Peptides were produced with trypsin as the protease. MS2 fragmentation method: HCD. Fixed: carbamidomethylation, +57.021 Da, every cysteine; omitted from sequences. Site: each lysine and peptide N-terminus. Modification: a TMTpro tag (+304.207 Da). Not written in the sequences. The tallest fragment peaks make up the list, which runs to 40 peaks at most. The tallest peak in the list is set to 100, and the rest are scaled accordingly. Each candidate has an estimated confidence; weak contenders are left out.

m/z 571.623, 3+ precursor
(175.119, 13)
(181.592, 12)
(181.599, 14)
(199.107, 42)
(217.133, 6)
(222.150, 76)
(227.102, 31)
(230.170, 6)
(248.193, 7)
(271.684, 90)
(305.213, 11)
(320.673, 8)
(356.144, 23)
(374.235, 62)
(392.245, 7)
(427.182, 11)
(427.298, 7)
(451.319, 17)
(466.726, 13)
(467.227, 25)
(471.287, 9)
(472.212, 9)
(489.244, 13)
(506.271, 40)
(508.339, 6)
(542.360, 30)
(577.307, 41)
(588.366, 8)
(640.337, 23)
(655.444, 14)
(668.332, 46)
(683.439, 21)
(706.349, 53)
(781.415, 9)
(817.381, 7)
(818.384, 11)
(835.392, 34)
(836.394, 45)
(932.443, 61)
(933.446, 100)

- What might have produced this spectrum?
  S[Phospho]PVLPEEAPFSR (0.99)

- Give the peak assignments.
  175.119 y1 | 506.271 y4 | 577.307 y5 | 706.349 y6 | 835.392 y7 | 932.443 y8 | 466.726 y8++ | 472.212 b1 | 668.332 b3 | 781.415 b4 | 489.244 y4-NH3 | 817.381 y7-H2O | 471.287 b2-H3PO4 | 683.439 b4-H3PO4 | 640.337 a3 | 356.144 PEE internal | 427.182 PEEA internal | 305.213 intact tag

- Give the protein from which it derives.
  Protein phosphatase 1 regulatory subunit 12C (Ppp1r12c, Q3UMT1), residues 411 to 422.